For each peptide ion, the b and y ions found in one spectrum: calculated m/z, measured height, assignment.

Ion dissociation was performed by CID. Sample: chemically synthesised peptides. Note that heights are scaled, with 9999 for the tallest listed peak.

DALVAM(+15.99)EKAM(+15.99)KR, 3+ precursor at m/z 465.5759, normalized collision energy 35
> 187.071 1031 [b2]
> 225.628 7 [y3++]
> 303.214 28 [y2]
> 325.194 119 [y5++]
> 389.716 69 [y6++]
> 437.721 24 [b8++]
> 450.249 108 [y3]
> 463.233 13 [y7++]
> 470.261 51 [b5]
> 473.239 21 [b9++]
> 521.286 153 [y4]
> 604.828 9999 [y10++]
> 610.804 31 [b11++]
> 617.296 24 [b6]
> 640.347 81 [y11++]
> 649.381 56 [y5]
> 746.339 46 [b7]
> 778.424 24 [y6]
> 874.434 9 [b8]
> 925.459 4 [y7]
> 945.471 3 [b9]
> 996.497 3 [y8]
> 1092.506 5 [b10]

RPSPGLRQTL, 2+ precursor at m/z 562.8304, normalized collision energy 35
> 233.150 1148 [y2]
> 254.161 3962 [b2]
> 315.700 62 [y5++]
> 341.193 1442 [b3]
> 344.211 482 [y6++]
> 361.208 721 [y3]
> 382.730 7665 [b7++]
> 392.737 2191 [y7++]
> 436.253 349 [y8++]
> 438.246 1763 [b4]
> 446.759 2098 [b8++]
> 484.780 2311 [y9++]
> 495.267 1078 [b5]
> 497.283 8388 [b9++]
> 517.309 553 [y4]
> 608.352 3811 [b6]
> 630.393 141 [y5]
> 687.415 464 [y6]
> 764.453 1495 [b7]
> 784.468 2446 [y7]
> 871.500 2832 [y8]
> 892.511 61 [b8]
> 968.552 9999 [y9]

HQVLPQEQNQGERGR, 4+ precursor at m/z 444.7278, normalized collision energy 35
> 173.100 18 [y4+++]
> 175.119 11 [y1]
> 183.100 6 [b3++]
> 194.624 15 [y3++]
> 232.140 5 [y2]
> 239.642 889 [b4++]
> 259.146 21 [y4++]
> 266.125 242 [b2]
> 272.807 16 [y7+++]
> 287.656 419 [y5++]
> 288.169 419 [b5++]
> 315.493 208 [y8+++]
> 352.198 1534 [b6++]
> 358.508 462 [y9+++]
> 365.193 1706 [b3]
> 388.242 24 [y3]
> 401.194 36 [y10+++]
> 408.707 1297 [y7++]
> 416.719 1290 [b7++]
> 433.545 9999 [y11+++]
> 471.239 102 [y12+++]
> 472.736 2186 [y8++]
> 478.277 6039 [b4]
> 515.590 22 [b13+++]
> 517.284 6 [y4]
> 534.597 41 [b14+++]
> 537.258 4453 [y9++]
> 537.770 2678 [b9++]
> 546.948 222 [y14+++]
> 574.306 91 [y5]
> 575.330 195 [b5]
> 601.287 561 [y10++]
> 601.799 550 [b10++]
> 630.310 17 [b11++]
> 649.813 3095 [y11++]
> 694.831 13 [b12++]
> 703.389 332 [b6]
> 706.355 5 [y12++]
> 801.393 6 [b14++]
> 816.407 5 [y7]
> 832.431 47 [b7]
> 960.490 7 [b8]

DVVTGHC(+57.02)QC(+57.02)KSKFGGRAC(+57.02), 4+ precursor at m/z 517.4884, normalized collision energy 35
> 179.048 81 [y1]
> 215.103 1012 [b2]
> 232.108 1 [y4++]
> 250.086 10 [y2]
> 265.803 11 [y7+++]
> 294.813 3 [y8+++]
> 314.171 241 [b3]
> 334.153 118 [y6++]
> 337.512 5 [y9+++]
> 385.169 34 [b7++]
> 390.855 18 [y10+++]
> 398.200 56 [y7++]
> 406.187 18 [y3]
> 415.219 155 [b4]
> 424.854 31 [b11+++]
> 433.541 31 [y11+++]
> 441.716 90 [y8++]
> 463.208 91 [y4]
> 467.552 51 [b12+++]
> 472.240 86 [b5]
> 486.885 270 [y12+++]
> 520.230 46 [y5]
> 529.213 3 [b9++]
> 532.571 639 [y13+++]
> 535.582 45 [b14+++]
> 554.589 13 [b15+++]
> 585.779 9999 [y10++]
> 606.623 108 [b16+++]
> 609.299 80 [b6]
> 618.284 137 [y16+++]
> 630.302 97 [b17+++]
> 636.777 56 [b11++]
> 649.808 97 [y11++]
> 651.306 76 [y17+++]
> 667.298 319 [y6]
> 700.824 213 [b12++]
> 729.824 121 [y12++]
> 769.330 5 [b7]
> 774.358 9 [b13++]
> 795.393 14 [y7]
> 798.353 8 [y13++]
> 802.869 3 [b14++]
> 826.864 85 [y14++]
> 831.380 3 [b15++]
> 877.388 11 [y15++]
> 882.425 29 [y8]
> 897.388 3 [b8]
> 1057.419 1 [b9]

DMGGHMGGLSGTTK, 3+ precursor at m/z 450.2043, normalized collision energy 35
> 147.113 98 [y1]
> 175.108 83 [y3++]
> 203.618 73 [y4++]
> 247.075 8173 [b2]
> 247.134 8173 [y5++]
> 248.160 721 [y2]
> 249.592 227 [b5++]
> 304.096 1390 [b3]
> 315.112 308 [b6++]
> 332.187 106 [y7++]
> 343.623 390 [b7++]
> 349.208 577 [y3]
> 360.698 134 [y8++]
> 361.118 134 [b4]
> 372.134 791 [b8++]
> 406.230 7509 [y4]
> 426.218 1754 [y9++]
> 428.676 9999 [b9++]
> 472.192 727 [b10++]
> 493.262 7338 [y5]
> 494.748 3652 [y10++]
> 498.177 1187 [b5]
> 523.258 3745 [y11++]
> 601.750 162 [b13++]
> 606.346 543 [y6]
> 617.289 5039 [y13++]
> 629.217 141 [b6]
> 663.367 928 [y7]
> 686.238 163 [b7]
> 720.389 2394 [y8]
> 743.260 510 [b8]
> 851.429 832 [y9]
> 856.344 483 [b9]
> 943.376 11 [b10]
> 988.488 3 [y10]
> 1000.398 5 [b11]
> 1045.510 7 [y11]
> 1101.445 4 [b12]

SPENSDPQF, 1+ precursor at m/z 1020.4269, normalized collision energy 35
> 294.145 18 [y2]
> 314.135 268 [b3]
> 391.198 2240 [y3]
> 428.178 933 [b4]
> 506.225 510 [y4]
> 515.210 425 [b5]
> 593.257 97 [y5]
> 630.237 9999 [b6]
> 707.299 470 [y6]
> 727.289 19 [b7]
> 836.342 224 [y7]
> 855.348 2810 [b8]
> 933.395 238 [y8]

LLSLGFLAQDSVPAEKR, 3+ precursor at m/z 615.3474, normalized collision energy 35
> 175.119 6 [y1]
> 216.632 4 [y3++]
> 227.175 462 [b2]
> 252.150 2 [y4++]
> 300.677 109 [y5++]
> 303.214 57 [y2]
> 314.207 159 [b3]
> 350.211 7 [y6++]
> 393.727 33 [y7++]
> 427.292 112 [b4]
> 432.257 13 [y3]
> 451.241 26 [y8++]
> 484.313 255 [b5]
> 503.294 35 [y4]
> 515.270 103 [y9++]
> 550.788 325 [y10++]
> 600.346 328 [y5]
> 607.330 372 [y11++]
> 631.381 51 [b6]
> 680.865 738 [y12++]
> 699.415 44 [y6]
> 709.375 2834 [y13++]
> 744.465 70 [b7]
> 765.917 806 [y14++]
> 786.447 34 [y7]
> 809.433 9999 [y15++]
> 815.503 110 [b8]
> 835.462 20 [b16++]
> 865.975 220 [y16++]
> 901.474 23 [y8]
> 943.561 7 [b9]
> 1029.532 8 [y9]
> 1058.588 14 [b10]
> 1100.569 11 [y10]
> 1145.620 7 [b11]
> 1244.688 11 [b12]

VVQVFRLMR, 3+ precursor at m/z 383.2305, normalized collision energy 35
> 153.583 1 [y2++]
> 175.119 21 [y1]
> 199.144 930 [b2]
> 288.176 54 [y4++]
> 306.159 73 [y2]
> 327.203 169 [b3]
> 361.710 203 [y5++]
> 365.224 212 [b6++]
> 411.244 569 [y6++]
> 419.243 71 [y3]
> 421.766 19 [b7++]
> 426.271 42 [b4]
> 475.274 9999 [y7++]
> 487.286 11 [b8++]
> 524.808 738 [y8++]
> 573.340 5 [b5]
> 575.345 6 [y4]
> 722.413 1 [y5]
> 729.441 2 [b6]

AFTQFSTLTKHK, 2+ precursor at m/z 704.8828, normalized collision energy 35
> 219.113 828 [b2]
> 284.172 3203 [y2]
> 320.160 1182 [b3]
> 364.227 105 [y6++]
> 412.267 1567 [y3]
> 448.219 805 [b4]
> 481.277 518 [y8++]
> 513.314 3647 [y4]
> 545.306 1654 [y9++]
> 563.301 788 [b10++]
> 595.830 9999 [y10++]
> 626.398 2024 [y5]
> 631.830 3901 [b11++]
> 669.364 3813 [y11++]
> 682.320 2378 [b6]
> 727.446 2629 [y6]
> 783.367 470 [b7]
> 814.478 8803 [y7]
> 896.451 1263 [b8]
> 961.547 9208 [y8]
> 997.499 1494 [b9]
> 1089.605 1865 [y9]
> 1125.594 1385 [b10]
> 1190.653 1849 [y10]
> 1262.653 488 [b11]

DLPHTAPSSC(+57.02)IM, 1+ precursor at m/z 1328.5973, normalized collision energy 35
> 423.173 47 [y3]
> 463.230 241 [b4]
> 510.205 77 [y4]
> 564.278 657 [b5]
> 597.237 32 [y5]
> 635.315 2245 [b6]
> 694.290 3774 [y6]
> 732.367 95 [b7]
> 765.327 2120 [y7]
> 819.400 168 [b8]
> 866.375 630 [y8]
> 906.432 476 [b9]
> 1003.434 2123 [y9]
> 1066.462 1359 [b10]
> 1100.486 9999 [y10]
> 1179.546 4189 [b11]
> 1213.570 3530 [y11]

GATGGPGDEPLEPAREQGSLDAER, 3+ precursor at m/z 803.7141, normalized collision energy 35
> 230.114 25 [b3]
> 287.135 96 [b4]
> 302.158 28 [y5++]
> 304.162 12 [y2]
> 344.156 507 [b5]
> 374.185 51 [y7++]
> 375.199 527 [y3]
> 438.215 120 [y8++]
> 441.209 86 [b6]
> 490.226 129 [y4]
> 498.231 175 [b7]
> 580.786 300 [y10++]
> 603.310 86 [y5]
> 613.258 528 [b8]
> 616.305 365 [y11++]
> 664.831 7499 [y12++]
> 690.342 660 [y6]
> 703.339 208 [b15++]
> 729.353 1540 [y13++]
> 742.300 709 [b9]
> 747.363 496 [y7]
> 831.890 238 [b17++]
> 834.421 8290 [y15++]
> 839.353 56 [b10]
> 860.400 56 [b18++]
> 875.422 206 [y8]
> 898.942 4453 [y16++]
> 903.916 55 [b19++]
> 952.437 347 [b11]
> 956.456 1703 [y17++]
> 960.458 44 [b20++]
> 984.966 1231 [y18++]
> 1004.464 260 [y9]
> 1017.972 249 [b21++]
> 1033.493 9999 [y19++]
> 1053.490 149 [b22++]
> 1062.004 3193 [y20++]
> 1081.480 1122 [b12]
> 1090.514 2097 [y21++]
> 1118.012 156 [b23++]
> 1141.038 433 [y22++]
> 1160.565 98 [y10]
> 1176.557 41 [y23++]
> 1178.532 33 [b13]
> 1231.603 64 [y11]
> 1249.570 114 [b14]
> 1328.655 76 [y12]